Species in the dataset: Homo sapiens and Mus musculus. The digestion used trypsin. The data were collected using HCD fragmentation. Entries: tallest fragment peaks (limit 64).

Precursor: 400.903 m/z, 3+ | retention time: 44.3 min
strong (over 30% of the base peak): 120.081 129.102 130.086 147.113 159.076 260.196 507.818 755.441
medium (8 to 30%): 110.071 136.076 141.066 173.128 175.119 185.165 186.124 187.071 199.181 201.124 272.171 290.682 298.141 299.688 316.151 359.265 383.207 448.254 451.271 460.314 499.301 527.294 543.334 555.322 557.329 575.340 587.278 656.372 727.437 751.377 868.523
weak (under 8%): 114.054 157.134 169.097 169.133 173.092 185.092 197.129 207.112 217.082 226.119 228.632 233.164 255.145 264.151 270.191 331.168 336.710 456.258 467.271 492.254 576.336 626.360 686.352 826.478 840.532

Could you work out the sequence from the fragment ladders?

Converting the precursor at m/z 400.903 (3+) to neutral mass gives 1199.687 Da.

y series, C-terminal end first, starting from the mass of water plus a proton (19.018):
y1 147.113: +128.095 = K
y2 260.196: +113.083 = L/I
y3 359.265: +99.069 = V
y4 460.314: +101.049 = T
y5 575.340: +115.026 = D
From the final y ion to the whole peptide (MH+): 625.35 = a stretch that the mass alone does not identify

With a proton (1.007) as the starting point, the b ladder from the N-terminus reads:
b? 187.071: +186.064 = possibly W, or A + D, or E + G
b? 456.258: +269.187 = possibly L/I + R
b? 527.294: +71.036 = A
b? 626.360: +99.066 = V

That gives <gap 186.064><gap 269.187>AVDTVLK; these steps do not settle the rest. L stands for leucine or isoleucine, which have the same mass.

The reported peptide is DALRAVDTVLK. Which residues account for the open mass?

- DA: calculated 186.064, observed 186.064
- LR: calculated 269.185, observed 269.187
Peptide mass: 1199.687 Da (calculated).

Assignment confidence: 99%
Peaks accounted for: y1-H2O = 129.102, y1-NH3 = 130.086, y1 = 147.113, a2 = 159.076, internal TV-CO = 173.128, b2 = 187.071, internal TV = 201.124, internal DT = 217.082, b4²⁺ = 228.632, b5-H2O²⁺ = 255.145, y2 = 260.196, b5²⁺ = 264.151, internal LR = 270.191, internal VDT-H2O = 298.141, internal VDT = 316.151, y3 = 359.265, y8²⁺ = 451.271, b4 = 456.258, y4 = 460.314, y9-NH3²⁺ = 499.301, y9²⁺ = 507.818, b5 = 527.294, y10²⁺ = 543.334, y5-H2O = 557.329, y5 = 575.340, b6 = 626.360, y7-H2O = 727.437